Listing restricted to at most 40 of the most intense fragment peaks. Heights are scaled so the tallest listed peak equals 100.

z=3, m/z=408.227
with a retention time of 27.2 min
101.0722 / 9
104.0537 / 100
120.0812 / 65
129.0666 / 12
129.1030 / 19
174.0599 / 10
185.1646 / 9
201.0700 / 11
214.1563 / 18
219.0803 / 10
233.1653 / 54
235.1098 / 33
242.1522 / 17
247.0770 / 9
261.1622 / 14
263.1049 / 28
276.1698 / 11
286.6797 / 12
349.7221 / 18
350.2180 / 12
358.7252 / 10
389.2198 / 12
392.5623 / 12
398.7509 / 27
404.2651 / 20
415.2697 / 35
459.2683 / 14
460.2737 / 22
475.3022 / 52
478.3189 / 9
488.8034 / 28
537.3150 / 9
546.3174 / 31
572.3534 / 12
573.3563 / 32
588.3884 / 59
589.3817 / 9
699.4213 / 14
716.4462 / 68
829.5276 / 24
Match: MDFLQLAKTR, firm, 99%
PTMs: none; Monoisotopic mass: 1221.6540 Da; Matched intensity: 78%; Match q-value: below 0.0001; Taxon: Acididesulfobacillus acetoxydans; Measured neutral mass: 1221.659 Da
Peak identities:
immonium Q 101.0722
immonium M 104.0537
immonium F 120.0812
LQ-CO internal 214.1563
a_2 219.0803
FL-CO internal 233.1653
DF-CO internal 235.1098
LQ internal 242.1522
b_2 247.0770
FL internal 261.1622
DF internal 263.1049
y_2 276.1698
y_6-H2O 2+ 349.7221
y_6-NH3 2+ 350.2180
y_6 2+ 358.7252
FLQ internal 389.2198
y_3 404.2651
y_7 2+ 415.2697
y_4 475.3022
y_8 2+ 488.8034
y_9-H2O 2+ 537.3150
y_9 2+ 546.3174
y_5 588.3884
y_6-NH3 699.4213
y_6 716.4462
y_7 829.5276

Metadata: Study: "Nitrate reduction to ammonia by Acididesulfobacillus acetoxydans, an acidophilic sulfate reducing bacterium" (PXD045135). The sample was prepared from Acididesulfobacillus acetoxydans. The sample: strain: DSM 29876; material: cells; medium: anoxic basal medium with glycerol and yeast extract; time: mid-exponential phase; treatment: nitrate as electron acceptor (20 mM nitrate). Protease for the digest: trypsin. Spectra were recorded on Orbitrap Exploris 480 using HCD fragmentation.